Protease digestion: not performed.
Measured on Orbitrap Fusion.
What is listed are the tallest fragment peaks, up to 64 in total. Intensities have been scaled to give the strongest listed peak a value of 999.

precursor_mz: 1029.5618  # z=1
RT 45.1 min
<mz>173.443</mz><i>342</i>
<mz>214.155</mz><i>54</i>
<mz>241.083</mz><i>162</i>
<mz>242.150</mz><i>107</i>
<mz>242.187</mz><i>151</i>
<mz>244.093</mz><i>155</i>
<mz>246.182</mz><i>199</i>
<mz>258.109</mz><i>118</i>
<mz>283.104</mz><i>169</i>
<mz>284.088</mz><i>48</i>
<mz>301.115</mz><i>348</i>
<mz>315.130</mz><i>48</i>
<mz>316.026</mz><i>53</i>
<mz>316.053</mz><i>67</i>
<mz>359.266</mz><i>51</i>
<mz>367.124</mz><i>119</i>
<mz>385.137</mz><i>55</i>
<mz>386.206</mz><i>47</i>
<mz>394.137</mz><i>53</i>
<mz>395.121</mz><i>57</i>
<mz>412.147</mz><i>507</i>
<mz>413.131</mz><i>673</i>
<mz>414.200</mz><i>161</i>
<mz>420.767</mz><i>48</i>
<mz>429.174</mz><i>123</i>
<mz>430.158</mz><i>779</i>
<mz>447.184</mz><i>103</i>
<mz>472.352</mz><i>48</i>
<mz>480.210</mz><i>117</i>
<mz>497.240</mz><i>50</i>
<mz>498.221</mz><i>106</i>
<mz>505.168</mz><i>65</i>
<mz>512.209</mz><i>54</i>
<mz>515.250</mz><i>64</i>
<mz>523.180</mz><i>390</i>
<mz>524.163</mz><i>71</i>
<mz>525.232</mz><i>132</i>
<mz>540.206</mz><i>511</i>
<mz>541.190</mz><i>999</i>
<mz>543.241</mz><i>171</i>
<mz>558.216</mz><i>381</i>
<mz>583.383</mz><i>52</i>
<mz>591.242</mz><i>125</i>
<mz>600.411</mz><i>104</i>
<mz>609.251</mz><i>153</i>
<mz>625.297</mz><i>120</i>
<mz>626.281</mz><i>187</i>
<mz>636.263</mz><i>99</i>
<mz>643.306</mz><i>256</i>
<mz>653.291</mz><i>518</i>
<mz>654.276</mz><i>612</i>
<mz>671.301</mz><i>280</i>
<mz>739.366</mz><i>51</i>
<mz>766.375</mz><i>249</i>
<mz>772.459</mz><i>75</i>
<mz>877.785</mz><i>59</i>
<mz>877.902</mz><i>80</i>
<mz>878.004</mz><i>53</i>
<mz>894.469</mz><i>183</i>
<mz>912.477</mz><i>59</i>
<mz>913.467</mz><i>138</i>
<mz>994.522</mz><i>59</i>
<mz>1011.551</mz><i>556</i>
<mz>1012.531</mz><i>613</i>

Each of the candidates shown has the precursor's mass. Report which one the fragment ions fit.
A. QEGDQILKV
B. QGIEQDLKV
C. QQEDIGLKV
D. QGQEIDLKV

Choice A (QEGDQILKV). Compare the matched b and y ions: 11 for A, 4 for B, 4 for C and 4 for D.

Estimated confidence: confident, 99%
Peak assignments: internal-QI-CO (214.155) | internal-QI (242.150) | internal-LK (242.187) | internal-DQ (244.093) | y2 (246.182) | b2 (258.109) | internal-GDQ (301.115) | b3 (315.130) | y3 (359.266) | b4-H2O (412.147) | b4-NH3 (413.131) | internal-GDQI (414.200) | b4 (430.158) | y4 (472.352) | b5-H2O (540.206) | b5-NH3 (541.190) | b5 (558.216) | y5-NH3 (583.383) | y5 (600.411) | a6 (643.306) | b6-H2O (653.291) | b6-NH3 (654.276) | b6 (671.301) | b7-H2O (766.375) | y7 (772.459) | b8-H2O (894.469) | b8 (912.477) | parent-H2O (1011.551) | parent-NH3 (1012.531)